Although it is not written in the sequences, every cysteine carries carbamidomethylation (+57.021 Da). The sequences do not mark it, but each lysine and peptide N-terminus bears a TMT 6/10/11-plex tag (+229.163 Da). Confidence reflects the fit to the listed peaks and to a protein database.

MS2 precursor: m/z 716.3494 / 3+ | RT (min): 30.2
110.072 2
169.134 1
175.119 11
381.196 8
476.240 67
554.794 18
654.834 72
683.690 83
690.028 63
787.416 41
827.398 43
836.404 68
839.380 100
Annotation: 175.119 -> y1+, 839.380 -> y6+, 836.404 -> y13++, 476.240 -> b2+, 381.196 -> b4++, 554.794 -> b7++, 654.834 -> b9++, 827.398 -> y13-H2O++, 683.690 -> precursor-H3PO4+++, 110.072 -> immonium H
Possible peptides:
#1 MDERPIHAEPQY(ph)PVR, highly likely
Modified residues: phosphorylation on Y12
Molecular formula: C88[13C]4H145N25[15N]O29PS
Monoisotopic mass: 2146.0234 Da
Error: +1.4 ppm
Matched intensity: 82%
Bonds covered: 5 of 14
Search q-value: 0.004
From protein: Cadherin-2 (CDH2, P19022)
Stretches of unproven order: M1-D2, E3-R4, P5-H7, A8-E9, P10-V14

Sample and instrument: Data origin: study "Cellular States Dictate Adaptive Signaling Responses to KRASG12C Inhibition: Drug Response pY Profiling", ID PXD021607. Source organism: Homo sapiens. Sample details: material: KRAS G12C lung cancer cell lines; genotype: KRAS G12C; extract: phosphotyrosine peptide enrichment (anti-pY-1000 and IMAC). Digestion: trypsin. Analysis was carried out on Q Exactive.